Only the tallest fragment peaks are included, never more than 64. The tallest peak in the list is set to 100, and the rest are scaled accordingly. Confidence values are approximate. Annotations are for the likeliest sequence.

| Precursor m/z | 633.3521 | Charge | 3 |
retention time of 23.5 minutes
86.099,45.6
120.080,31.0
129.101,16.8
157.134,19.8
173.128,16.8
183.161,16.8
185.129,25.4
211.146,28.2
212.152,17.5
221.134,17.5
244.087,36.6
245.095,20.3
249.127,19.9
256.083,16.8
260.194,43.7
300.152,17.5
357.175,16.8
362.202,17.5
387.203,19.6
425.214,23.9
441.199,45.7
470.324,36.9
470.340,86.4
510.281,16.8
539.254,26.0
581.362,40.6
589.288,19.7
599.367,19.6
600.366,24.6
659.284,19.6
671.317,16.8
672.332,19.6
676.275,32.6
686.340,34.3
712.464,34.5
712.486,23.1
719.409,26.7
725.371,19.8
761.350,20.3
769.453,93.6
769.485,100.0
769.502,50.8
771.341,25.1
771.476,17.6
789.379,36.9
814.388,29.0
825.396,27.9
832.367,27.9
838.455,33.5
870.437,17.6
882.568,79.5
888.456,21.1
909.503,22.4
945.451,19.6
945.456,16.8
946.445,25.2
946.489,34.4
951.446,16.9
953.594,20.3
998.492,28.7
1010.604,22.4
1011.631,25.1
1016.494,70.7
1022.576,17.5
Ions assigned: y2 +LK (260.194), y4 +PI (470.340), y5 +E (599.367), y6 +L (712.464), y7 +G (769.485), y8 +L (882.568), y9 +A (953.594), b2 +IA (185.129), b8 (789.379), b9 +V (888.456), b10 +G (945.456), b11 +A (1016.494), y1-H2O (129.101), y5-H2O (581.362), b9-H2O (870.437), b11-H2O (998.492), a2 (157.134), imm L/I (86.099), imm F (120.080)
Sequence: IALDFGN(deam)GVGALGLEPILK [probable]
Elemental formula: C88H144N20O26
Error: -11.4 ppm
Intensity explained: 39%
Cleavages seen: 10 of 18
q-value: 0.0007
Measured neutral mass: 1897.034 Da
Residues the ladder does not order: I1-A2, L3-G8, P16-I17, L18-K19

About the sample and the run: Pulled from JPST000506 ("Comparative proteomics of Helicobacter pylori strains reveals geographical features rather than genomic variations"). Recorded for this sample: organism: Helicobacter pylori. enzyme=trypsin.